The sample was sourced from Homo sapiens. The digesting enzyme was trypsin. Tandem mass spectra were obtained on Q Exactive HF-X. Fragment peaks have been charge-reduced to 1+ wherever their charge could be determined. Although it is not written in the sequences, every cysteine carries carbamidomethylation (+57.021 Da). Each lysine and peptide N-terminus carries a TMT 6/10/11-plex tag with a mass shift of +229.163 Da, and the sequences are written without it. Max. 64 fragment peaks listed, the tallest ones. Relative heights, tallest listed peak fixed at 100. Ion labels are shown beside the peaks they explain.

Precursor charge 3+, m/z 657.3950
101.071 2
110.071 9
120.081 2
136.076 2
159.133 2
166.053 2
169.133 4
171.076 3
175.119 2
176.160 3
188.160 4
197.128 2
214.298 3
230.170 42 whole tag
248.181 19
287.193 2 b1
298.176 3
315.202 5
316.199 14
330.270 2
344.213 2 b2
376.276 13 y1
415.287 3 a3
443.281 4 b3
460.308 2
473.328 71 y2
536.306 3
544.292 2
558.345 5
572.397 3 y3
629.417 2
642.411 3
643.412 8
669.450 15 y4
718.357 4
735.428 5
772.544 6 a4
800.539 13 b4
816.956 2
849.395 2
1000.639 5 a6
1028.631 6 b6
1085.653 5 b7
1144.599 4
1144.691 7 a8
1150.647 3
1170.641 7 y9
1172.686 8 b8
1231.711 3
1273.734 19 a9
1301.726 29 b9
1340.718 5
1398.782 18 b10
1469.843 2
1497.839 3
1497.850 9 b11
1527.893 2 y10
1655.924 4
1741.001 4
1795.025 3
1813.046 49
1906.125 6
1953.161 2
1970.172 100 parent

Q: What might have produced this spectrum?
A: GGVKPMGSEPVPK
Certainty: 0.99

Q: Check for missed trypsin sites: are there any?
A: It has none.

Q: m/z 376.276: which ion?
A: The signal at m/z 376.276 corresponds to y1, namely the last residue (K), charge 1+.